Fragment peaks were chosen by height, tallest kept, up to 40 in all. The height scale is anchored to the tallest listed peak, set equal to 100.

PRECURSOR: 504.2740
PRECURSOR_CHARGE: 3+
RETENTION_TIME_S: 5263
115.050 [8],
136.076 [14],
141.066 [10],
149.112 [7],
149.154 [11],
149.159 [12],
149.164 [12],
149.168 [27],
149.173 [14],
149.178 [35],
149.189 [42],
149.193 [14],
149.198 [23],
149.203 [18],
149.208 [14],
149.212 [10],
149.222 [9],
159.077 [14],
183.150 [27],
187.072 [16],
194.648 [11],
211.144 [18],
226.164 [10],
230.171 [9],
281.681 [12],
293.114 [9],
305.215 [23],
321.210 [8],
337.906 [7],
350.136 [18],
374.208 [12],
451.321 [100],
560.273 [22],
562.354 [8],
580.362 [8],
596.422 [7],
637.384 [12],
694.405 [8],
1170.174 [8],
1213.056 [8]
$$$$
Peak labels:
| m/z | ion |
|---|---|
| 451.32 | y1 |
| 226.16 | y1(2+) |
| 580.36 | y2 |
| 637.38 | y3 |
| 694.41 | y4 |
| 211.14 | b2 |
| 374.21 | b3 |
| 560.27 | b5 |
| 562.35 | y2-H2O |
| 281.68 | y2-H2O(2+) |
| 183.15 | a2 |
| 350.14 | YEG internal |
| 136.08 | imm(Y) |
| 305.22 | whole tag |
Candidate sequences:
1. PLYEGLGSGGEK[TMTpro] [near certain]
Mods: a TMTpro tag on K12 | Theoretical neutral mass: 1509.8000 Da | Error: +0.1 ppm | Intensity explained: 44% | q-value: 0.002 | Protein: Actin-related protein 10 (Actr10, Q9QZB7) | Position in protein: 2-13 | Protein's organism: Mus musculus | Stretches of unproven order: P1-L2, E4-G5, L6-S8

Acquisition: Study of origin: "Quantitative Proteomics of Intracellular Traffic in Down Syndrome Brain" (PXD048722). Sample species: Mus musculus. Conditions of this sample: strain: Ts65Dn x B6C3F1 offspring; material: cerebral cortex synaptic fraction; extract: Triton-insoluble synaptic fraction. The protease used was trypsin. The spectra were recorded on Orbitrap Fusion.